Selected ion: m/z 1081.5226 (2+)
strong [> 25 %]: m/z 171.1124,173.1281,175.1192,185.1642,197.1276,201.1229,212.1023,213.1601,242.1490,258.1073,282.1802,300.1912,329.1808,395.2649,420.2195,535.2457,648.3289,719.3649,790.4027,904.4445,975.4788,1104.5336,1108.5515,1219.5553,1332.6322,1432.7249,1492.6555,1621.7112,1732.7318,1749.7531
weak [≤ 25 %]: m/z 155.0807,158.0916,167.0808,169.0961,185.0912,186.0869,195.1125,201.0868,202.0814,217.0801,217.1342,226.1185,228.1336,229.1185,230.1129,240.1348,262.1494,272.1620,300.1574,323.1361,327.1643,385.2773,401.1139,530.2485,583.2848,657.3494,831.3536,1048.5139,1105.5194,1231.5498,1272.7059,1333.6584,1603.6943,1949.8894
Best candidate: VISLQEC[Carbamidomethyl]LDEANAALDSASR (99%)
Modifications: carbamidomethylation on C7
Calculated monoisotopic mass: 2161.0321 Da
Precursor mass error: -0.7 ppm
Share of listed intensity explained: 73%
Cleavages seen: 17 of 19
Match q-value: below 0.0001
Source protein: Thyroid receptor-interacting protein 11 (TRIP11, Q15643)
Residues: 1716-1735
Organism: Homo sapiens
Order not fixed by the main ion series: V1-I2, S17-A18
Peak identities:
m/z 158.0916: y1-NH3
m/z 173.1281: IS-CO internal
m/z 175.1192: y1
m/z 185.1642: a2
m/z 186.0869: AN internal
m/z 201.0868: EA internal
m/z 201.1229: IS internal
m/z 213.1601: b2
m/z 229.1185: LD internal
m/z 230.1129: QE-CO internal
m/z 242.1490: LQ internal
m/z 258.1073: QE internal
m/z 262.1494: y2
m/z 282.1802: b3-H2O
m/z 300.1912: b3
m/z 329.1808: SLQ internal
m/z 395.2649: b4-H2O
m/z 420.2195: y4
m/z 535.2457: y5
m/z 648.3289: y6
m/z 719.3649: y7
m/z 790.4027: y8
m/z 904.4445: y9
m/z 975.4788: y10
m/z 1104.5336: y11
m/z 1219.5553: y12
m/z 1332.6322: y13
m/z 1492.6555: y14
m/z 1603.6943: y15-H2O
m/z 1621.7112: y15
m/z 1732.7318: y16-NH3
m/z 1749.7531: y16
m/z 1949.8894: y18

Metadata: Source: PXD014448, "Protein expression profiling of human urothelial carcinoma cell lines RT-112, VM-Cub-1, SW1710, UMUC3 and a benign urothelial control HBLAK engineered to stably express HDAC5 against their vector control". The sample is from Homo sapiens. The digest was prepared with trypsin. Precursors were fragmented using HCD; instrument: Q Exactive.